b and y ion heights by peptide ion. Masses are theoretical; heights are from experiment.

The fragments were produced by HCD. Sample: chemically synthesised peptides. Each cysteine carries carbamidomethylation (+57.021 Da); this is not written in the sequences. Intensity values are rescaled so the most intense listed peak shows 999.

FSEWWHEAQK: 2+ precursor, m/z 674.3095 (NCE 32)
[147.113, 340] <y1>
[235.108, 350] <b2>
[275.171, 110] <y2>
[306.659, 20] <y5++>
[346.208, 310] <y3>
[364.150, 290] <b3>
[399.698, 30] <y6++>
[475.251, 470] <y4>
[492.738, 160] <y7++>
[537.227, 10] <b8++>
[550.230, 140] <b4>
[557.259, 140] <y8++>
[600.775, 420] <y9++>
[612.310, 999] <y5>
[736.309, 50] <b5>
[798.389, 919] <y6>
[873.368, 100] <b6>
[984.469, 529] <y7>
[1002.410, 90] <b7>
[1073.448, 130] <b8>
[1113.511, 250] <y8>
[1200.543, 200] <y9>

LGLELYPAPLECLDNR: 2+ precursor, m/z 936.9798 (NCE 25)
[284.197, 20] <b3>
[289.162, 20] <y2>
[413.239, 130] <b4>
[526.324, 90] <b5>
[592.790, 50] <y10++>
[674.322, 70] <y11++>
[689.387, 190] <b6>
[851.927, 20] <y14++>
[857.477, 40] <b8>
[1016.483, 120] <y8>
[1087.520, 40] <y9>
[1184.573, 999] <y10>
[1347.636, 210] <y11>
[1460.720, 50] <y12>

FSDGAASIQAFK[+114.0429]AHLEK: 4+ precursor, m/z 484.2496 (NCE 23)
[147.113, 40] <y1>
[235.108, 90] <b2>
[276.155, 30] <y2>
[350.135, 20] <b3>
[353.198, 20] <y8+++>
[389.239, 40] <y3>
[395.884, 100] <y9+++>
[407.156, 20] <b4>
[420.240, 50] <y6++>
[433.579, 140] <y10+++>
[462.589, 60] <y11+++>
[478.193, 130] <b5>
[486.268, 30] <y12+++>
[493.775, 320] <y7++>
[526.298, 50] <y4>
[528.955, 20] <y14+++>
[529.293, 949] <y8++>
[549.230, 130] <b6>
[567.297, 130] <y15+++>
[593.322, 999] <y9++>
[596.308, 60] <y16+++>
[596.629, 50] <b16+++>
[597.336, 100] <y5>
[636.262, 360] <b7>
[649.864, 210] <y10++>
[693.380, 280] <y11++>
[728.899, 210] <y12++>
[749.346, 40] <b8>
[764.418, 40] <y13++>
[792.928, 120] <y14++>
[839.473, 40] <y6>
[986.542, 30] <y7>
[1057.579, 20] <y8>

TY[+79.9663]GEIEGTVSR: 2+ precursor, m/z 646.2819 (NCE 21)
[175.119, 110] <y1>
[262.151, 210] <y2>
[345.085, 849] <b2>
[361.219, 150] <y3>
[402.106, 100] <b3>
[462.267, 90] <y4>
[519.289, 649] <y5>
[531.149, 579] <b4>
[595.758, 50] <y10++>
[644.233, 470] <b5>
[648.331, 959] <y6>
[761.415, 500] <y7>
[773.275, 280] <b6>
[830.297, 20] <b7>
[890.458, 100] <y8>
[931.344, 50] <b8>
[947.479, 999] <y9>
[1030.413, 70] <b9>
[1190.509, 30] <y10>

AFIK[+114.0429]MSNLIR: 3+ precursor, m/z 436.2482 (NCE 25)
[175.119, 120] <y1>
[201.147, 20] <y3++>
[219.113, 360] <b2>
[258.169, 30] <y4++>
[287.671, 20] <b4++>
[288.203, 260] <y2>
[332.197, 50] <b3>
[401.287, 170] <y3>
[488.274, 599] <y7++>
[515.330, 270] <y4>
[544.816, 999] <y8++>
[574.335, 80] <b4>
[602.362, 470] <y5>
[618.350, 110] <y9++>
[705.375, 30] <b5>
[733.403, 509] <y6>
[906.450, 30] <b7>
[975.540, 100] <y7>

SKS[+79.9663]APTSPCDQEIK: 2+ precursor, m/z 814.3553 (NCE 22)
[147.113, 140] <y1>
[216.134, 480] <b2>
[260.197, 140] <y2>
[383.133, 80] <b3>
[454.170, 140] <b4>
[517.298, 270] <y4>
[652.270, 120] <b6>
[739.302, 180] <b7>
[741.303, 130] <b13++>
[889.408, 500] <y7>
[976.440, 160] <y8>
[1077.488, 80] <y9>
[1111.413, 300] <b10>
[1174.541, 999] <y10>
[1245.578, 170] <y11>
[1412.576, 140] <y12>

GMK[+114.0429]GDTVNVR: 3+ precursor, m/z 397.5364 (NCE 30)
[175.119, 200] <y1>
[189.069, 40] <b2>
[274.187, 130] <y2>
[388.230, 999] <y3>
[431.207, 100] <b3>
[487.299, 240] <y4>
[488.229, 20] <b4>
[501.770, 30] <y8++>
[588.346, 130] <y5>
[603.255, 30] <b5>
[703.373, 40] <y6>
[704.303, 110] <b6>
[760.395, 120] <y7>